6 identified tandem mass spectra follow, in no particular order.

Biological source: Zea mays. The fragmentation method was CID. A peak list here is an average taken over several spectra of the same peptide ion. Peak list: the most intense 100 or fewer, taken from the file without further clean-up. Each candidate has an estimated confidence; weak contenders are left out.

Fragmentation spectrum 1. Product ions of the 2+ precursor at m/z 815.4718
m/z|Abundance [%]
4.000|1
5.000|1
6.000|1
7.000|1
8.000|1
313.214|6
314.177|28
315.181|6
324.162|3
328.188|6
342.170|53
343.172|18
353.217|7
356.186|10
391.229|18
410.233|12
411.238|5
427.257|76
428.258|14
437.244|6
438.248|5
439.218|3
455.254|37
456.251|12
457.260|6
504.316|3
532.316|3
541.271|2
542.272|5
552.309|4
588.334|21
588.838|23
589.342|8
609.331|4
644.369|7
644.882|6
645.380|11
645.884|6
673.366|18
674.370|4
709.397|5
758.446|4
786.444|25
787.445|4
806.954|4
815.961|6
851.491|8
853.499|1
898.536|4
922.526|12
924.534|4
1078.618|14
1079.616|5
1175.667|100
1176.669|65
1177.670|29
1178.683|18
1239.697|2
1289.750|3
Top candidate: GGVGAIPGVASFLIPFK [0.99]
Chemical formula: C79H124N18O19
Calculated mass: 1628.9290 Da
Residues the ladder does not order: V3-A5, S11-L13, P15-K17
Identified fragments:
- a5, 314.177
- a5 isotope, 315.181
- b5-H2O, 324.162
- b5, 342.170
- b5 isotope, 343.172
- y3, 391.229
- a6, 427.257
- a6 isotope, 428.258
- b6-H2O, 437.244
- b6, 455.254
- b6 isotope, 456.251
- b6 2nd isotope, 457.260
- y4, 504.316
- b7, 552.309
- y11 2+, 588.334
- y11 2+ isotope, 588.838
- y11 2+ 2nd isotope, 589.342
- b8, 609.331
- y12 2+, 644.882
- y15 2+, 758.446
- parent-NH3 2+, 806.954
- y7, 851.491
- y8, 922.526
- y10, 1078.618
- y10 isotope, 1079.616
- y11, 1175.667
- y11 isotope, 1176.669
- y11 2nd isotope, 1177.670
- y11 3rd isotope, 1178.683
- b14, 1239.697

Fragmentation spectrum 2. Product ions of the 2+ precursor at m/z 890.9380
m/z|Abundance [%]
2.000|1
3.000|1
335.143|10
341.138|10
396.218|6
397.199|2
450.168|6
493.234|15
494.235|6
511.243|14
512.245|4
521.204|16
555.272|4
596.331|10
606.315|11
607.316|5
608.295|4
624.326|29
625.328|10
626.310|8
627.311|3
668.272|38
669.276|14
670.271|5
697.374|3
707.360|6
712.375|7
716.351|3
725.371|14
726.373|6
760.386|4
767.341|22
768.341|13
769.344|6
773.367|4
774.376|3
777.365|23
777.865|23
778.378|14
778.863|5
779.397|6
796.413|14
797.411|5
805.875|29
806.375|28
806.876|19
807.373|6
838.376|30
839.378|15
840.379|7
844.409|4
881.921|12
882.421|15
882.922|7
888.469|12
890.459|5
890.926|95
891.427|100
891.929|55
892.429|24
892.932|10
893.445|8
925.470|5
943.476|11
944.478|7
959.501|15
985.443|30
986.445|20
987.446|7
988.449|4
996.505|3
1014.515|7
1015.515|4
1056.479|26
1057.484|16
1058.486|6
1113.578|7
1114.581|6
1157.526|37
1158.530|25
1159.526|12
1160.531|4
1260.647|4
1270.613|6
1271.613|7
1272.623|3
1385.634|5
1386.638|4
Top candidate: GLGPADITAFAVFADC(+57.02)R [0.99]
Chemical formula: C79H121N21O24S
Calculated mass: 1779.8614 Da
Residues the ladder does not order: G1-L2, P4-A5, C16-R17
Identified fragments:
- y2, 335.143
- internal GPAD, 341.138
- b5, 396.218
- internal PADI, 397.199
- y3, 450.168
- b6, 511.243
- b6 isotope, 512.245
- y4, 521.204
- a7, 596.331
- b7-H2O, 606.315
- b7-H2O isotope, 607.316
- b7, 624.326
- b7 isotope, 625.328
- y5, 668.272
- y5 isotope, 669.276
- y5 2nd isotope, 670.271
- a8, 697.374
- b8-H2O, 707.360
- b8, 725.371
- b8 isotope, 726.373
- y6, 767.341
- y6 isotope, 768.341
- y6 2nd isotope, 769.344
- y14 2+, 777.365
- y14 2+ isotope, 777.865
- y14 2+ 2nd isotope, 778.378
- b9, 796.413
- b9 isotope, 797.411
- y15 2+, 805.875
- y15 2+ isotope, 806.375
- y15 2+ 2nd isotope, 806.876
- y15 2+ 3rd isotope, 807.373
- y7, 838.376
- y7 isotope, 839.378
- y7 2nd isotope, 840.379
- parent-H2O 2+, 881.921
- parent-NH3 2+, 882.421
- parent-NH3 2+ isotope, 882.922
- parent 2+, 890.926
- parent 2+ isotope, 891.427
- parent 2+ 2nd isotope, 891.929
- parent 2+ 3rd isotope, 892.429
- b10-H2O, 925.470
- b10, 943.476
- b10 isotope, 944.478
- y8, 985.443
- y8 isotope, 986.445
- y8 2nd isotope, 987.446
- y8 3rd isotope, 988.449
- b11-H2O, 996.505
- b11, 1014.515
- b11 isotope, 1015.515
- y9, 1056.479
- y9 isotope, 1057.484
- y9 2nd isotope, 1058.486
- b12, 1113.578
- b12 isotope, 1114.581
- y10, 1157.526
- y10 isotope, 1158.530
- y10 2nd isotope, 1159.526
- y10 3rd isotope, 1160.531
- b13, 1260.647
- y11, 1270.613
- y11 isotope, 1271.613
- y11 2nd isotope, 1272.623
- y12, 1385.634
- y12 isotope, 1386.638

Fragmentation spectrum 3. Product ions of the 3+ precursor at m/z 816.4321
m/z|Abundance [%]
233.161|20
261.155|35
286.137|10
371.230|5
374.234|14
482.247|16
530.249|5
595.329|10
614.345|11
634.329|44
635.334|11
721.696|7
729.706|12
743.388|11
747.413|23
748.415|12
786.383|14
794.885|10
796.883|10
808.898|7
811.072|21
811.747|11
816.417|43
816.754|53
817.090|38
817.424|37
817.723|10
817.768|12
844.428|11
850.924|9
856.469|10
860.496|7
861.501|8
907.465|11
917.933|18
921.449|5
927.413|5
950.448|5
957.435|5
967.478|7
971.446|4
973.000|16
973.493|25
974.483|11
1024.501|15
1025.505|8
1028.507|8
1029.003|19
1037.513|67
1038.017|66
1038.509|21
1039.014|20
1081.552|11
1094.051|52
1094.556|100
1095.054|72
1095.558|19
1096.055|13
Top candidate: FLIESAVAHVDFSGNLLTSTTPK [0.90]
Chemical formula: C111H175N27O35
Calculated mass: 2446.2744 Da
Residues the ladder does not order: F1-L2, S5-V7, H9-N15, T18-K23
Identified fragments:
- a2, 233.161
- b2, 261.155
- b3, 374.234
- y6, 634.329
- y6 isotope, 635.334
- y21 3+, 729.706
- y7, 747.413
- y7 isotope, 748.415
- y15 2+, 808.898
- parent 3+, 816.417
- parent 3+ isotope, 816.754
- parent 3+ 2nd isotope, 817.090
- parent 3+ 3rd isotope, 817.424
- y16 2+, 844.428
- b16 2+, 850.924
- y8, 860.496
- b17 2+, 907.465
- y19 2+, 973.000
- y19 2+ isotope, 973.493
- y20-H2O 2+, 1028.507
- y20-NH3 2+, 1029.003
- y20 2+, 1037.513
- y20 2+ isotope, 1038.017
- y20 2+ 2nd isotope, 1038.509
- y20 2+ 3rd isotope, 1039.014
- y21 2+, 1094.051
- y21 2+ isotope, 1094.556
- y21 2+ 2nd isotope, 1095.054
- y21 2+ 3rd isotope, 1095.558

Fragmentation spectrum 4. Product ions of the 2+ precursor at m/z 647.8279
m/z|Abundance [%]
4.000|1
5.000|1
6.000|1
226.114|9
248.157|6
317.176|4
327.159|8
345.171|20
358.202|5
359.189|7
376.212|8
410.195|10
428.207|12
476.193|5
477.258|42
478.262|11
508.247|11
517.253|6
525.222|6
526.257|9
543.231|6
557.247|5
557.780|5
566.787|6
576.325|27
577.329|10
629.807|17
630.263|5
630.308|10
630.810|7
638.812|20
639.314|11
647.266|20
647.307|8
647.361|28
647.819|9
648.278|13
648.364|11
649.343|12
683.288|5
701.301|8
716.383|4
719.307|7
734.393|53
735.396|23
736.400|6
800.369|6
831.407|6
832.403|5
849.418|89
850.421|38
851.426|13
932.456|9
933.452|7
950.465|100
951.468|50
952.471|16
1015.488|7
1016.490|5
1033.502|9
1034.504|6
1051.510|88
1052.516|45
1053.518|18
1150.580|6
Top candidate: GSVTTDSAVTQTK [0.99]
Chemical formula: C52H91N15O23
Calculated mass: 1293.6412 Da
Residues the ladder does not order: G1-S2, S7-A8, T12-K13
Identified fragments:
- b3-H2O, 226.114
- y2, 248.157
- a4, 317.176
- b4-H2O, 327.159
- b4, 345.171
- y3-H2O, 358.202
- y3-NH3, 359.189
- y3, 376.212
- b5-H2O, 428.207
- y4, 477.258
- y4 isotope, 478.262
- y10-H2O 2+, 517.253
- y10 2+, 526.257
- b6-H2O, 543.231
- y11-H2O 2+, 566.787
- y5, 576.325
- y5 isotope, 577.329
- b7-H2O, 630.263
- parent-H2O 2+, 638.812
- parent-H2O 2+ isotope, 639.314
- parent 2+, 647.819
- b8-H2O, 701.301
- y7-H2O, 716.383
- b8, 719.307
- y7, 734.393
- y7 isotope, 735.396
- y7 2nd isotope, 736.400
- b9-H2O, 800.369
- y8-H2O, 831.407
- y8-H2O isotope, 832.403
- y8, 849.418
- y8 isotope, 850.421
- y8 2nd isotope, 851.426
- y9-H2O, 932.456
- y9-H2O isotope, 933.452
- y9, 950.465
- y9 isotope, 951.468
- y9 2nd isotope, 952.471
- y10-H2O, 1033.502
- y10-H2O isotope, 1034.504
- y10, 1051.510
- y10 isotope, 1052.516
- y10 2nd isotope, 1053.518
- y11, 1150.580

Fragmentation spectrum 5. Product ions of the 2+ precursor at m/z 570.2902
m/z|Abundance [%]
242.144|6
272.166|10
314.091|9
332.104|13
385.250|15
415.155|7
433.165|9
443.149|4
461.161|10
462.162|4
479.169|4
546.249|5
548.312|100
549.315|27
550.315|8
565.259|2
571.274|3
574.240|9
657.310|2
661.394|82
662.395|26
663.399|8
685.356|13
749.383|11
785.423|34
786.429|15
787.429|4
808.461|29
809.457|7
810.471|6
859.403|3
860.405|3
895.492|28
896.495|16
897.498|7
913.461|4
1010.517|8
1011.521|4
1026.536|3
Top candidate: EDSFIYIPR [0.99]
Chemical formula: C53H78N12O16
Calculated mass: 1138.5659 Da
Residues the ladder does not order: P8-R9
Identified fragments:
- y2, 272.166
- b3-H2O, 314.091
- b3, 332.104
- y3, 385.250
- b4-H2O, 461.161
- b4-H2O isotope, 462.162
- b4, 479.169
- y4, 548.312
- y4 isotope, 549.315
- y4 2nd isotope, 550.315
- b5-H2O, 574.240
- y5, 661.394
- y5 isotope, 662.395
- y5 2nd isotope, 663.399
- y6, 808.461
- y6 isotope, 809.457
- y6 2nd isotope, 810.471
- y7, 895.492
- y7 isotope, 896.495
- y7 2nd isotope, 897.498
- y8, 1010.517
- y8 isotope, 1011.521

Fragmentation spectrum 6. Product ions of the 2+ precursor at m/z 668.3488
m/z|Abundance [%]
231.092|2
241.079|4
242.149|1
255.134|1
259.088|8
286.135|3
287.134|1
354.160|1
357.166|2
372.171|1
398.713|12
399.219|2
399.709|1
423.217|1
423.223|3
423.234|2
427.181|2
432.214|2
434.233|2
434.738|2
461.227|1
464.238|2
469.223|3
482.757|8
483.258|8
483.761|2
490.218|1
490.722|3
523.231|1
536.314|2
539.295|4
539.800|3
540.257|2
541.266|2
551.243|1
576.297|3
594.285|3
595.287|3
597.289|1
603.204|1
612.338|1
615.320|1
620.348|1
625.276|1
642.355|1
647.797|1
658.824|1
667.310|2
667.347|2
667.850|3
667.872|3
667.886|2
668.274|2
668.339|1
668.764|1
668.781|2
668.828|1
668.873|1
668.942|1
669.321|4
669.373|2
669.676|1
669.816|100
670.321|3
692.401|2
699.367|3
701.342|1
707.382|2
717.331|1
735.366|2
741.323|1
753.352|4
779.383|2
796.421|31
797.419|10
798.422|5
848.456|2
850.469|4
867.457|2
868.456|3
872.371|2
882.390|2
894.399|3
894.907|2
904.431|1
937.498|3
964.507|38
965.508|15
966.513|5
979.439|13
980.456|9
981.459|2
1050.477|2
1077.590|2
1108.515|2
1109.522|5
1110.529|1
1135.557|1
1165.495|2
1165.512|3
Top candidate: EEIPAPGPIEQR [0.99]
Chemical formula: C58H94N16O20
Calculated mass: 1334.6830 Da
Residues the ladder does not order: P8-I9, E10-R12
Identified fragments:
- a2, 231.092
- b2-H2O, 241.079
- b2, 259.088
- b3-H2O, 354.160
- b3, 372.171
- y7 2+, 398.713
- y7 2+ isotope, 399.219
- y3, 432.214
- y8 2+, 434.233
- y8 2+ isotope, 434.738
- b4, 469.223
- y9 2+, 482.757
- y9 2+ isotope, 483.258
- y9 2+ 2nd isotope, 483.761
- y10 2+, 539.295
- y10 2+ isotope, 539.800
- b5, 540.257
- y5, 642.355
- parent 2+, 668.339
- y6, 699.367
- y7, 796.421
- y7 isotope, 797.419
- y7 2nd isotope, 798.422
- y8, 867.457
- y9, 964.507
- y9 isotope, 965.508
- y9 2nd isotope, 966.513
- y10, 1077.590